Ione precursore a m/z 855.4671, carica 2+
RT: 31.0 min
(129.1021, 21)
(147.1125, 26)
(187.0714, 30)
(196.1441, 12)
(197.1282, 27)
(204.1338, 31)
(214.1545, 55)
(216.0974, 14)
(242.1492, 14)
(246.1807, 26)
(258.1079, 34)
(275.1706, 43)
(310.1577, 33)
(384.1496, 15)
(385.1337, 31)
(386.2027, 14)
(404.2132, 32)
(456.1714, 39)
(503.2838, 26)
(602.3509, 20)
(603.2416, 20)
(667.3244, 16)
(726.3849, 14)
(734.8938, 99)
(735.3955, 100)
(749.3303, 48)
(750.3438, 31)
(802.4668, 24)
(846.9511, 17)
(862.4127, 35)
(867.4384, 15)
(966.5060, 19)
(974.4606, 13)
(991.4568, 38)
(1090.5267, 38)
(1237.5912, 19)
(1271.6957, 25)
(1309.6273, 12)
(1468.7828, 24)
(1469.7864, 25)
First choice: QLPSQK(+226.08)TVVVEAGK - probable, 85%
PTMs: biotinylation on K6 | Matched intensity: 55% | Bonds covered: 8 of 13 | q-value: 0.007 | From protein: TOX high mobility group box family member 4 (TOX4, O94842) | Order taken from the database: Q1-L2, P3-K6, T7-V8
Fragment assignments: y_1-H2O (129.1021) | y_1 (147.1125) | y_2 (204.1338) | a_2 (214.1545) | b_2 (242.1492) | int(EAG) (258.1079) | y_3 (275.1706) | y_4-H2O (386.2027) | y_4 (404.2132) | y_5 (503.2838) | y_6 (602.3509) | int(PSQK(+226.08)) (667.3244) | y_12-NH3++ (726.3849) | y_12++ (734.8938) | y_12++ 13C (735.3955) | y_8 (802.4668) | parent-NH3++ (846.9511) | int(PSQK(+226.08)TV) (867.4384) | y_12 (1468.7828) | y_12 13C (1469.7864)

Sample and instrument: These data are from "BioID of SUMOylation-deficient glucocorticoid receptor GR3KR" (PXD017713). Species sampled: Homo sapiens. Experimental condition: strain: Flp-In 293 T-REx; material: cells; genotype: BirA*-GR3KR SUMOylation-deficient glucocorticoid receptor (K277,293,703R), tetracycline-inducible; treatment: dexamethasone; time: 6 h; extract: Strep-Tactin biotin pull-down. The digesting enzyme was trypsin. Instrument: LTQ Orbitrap Elite (fragmentation by HCD).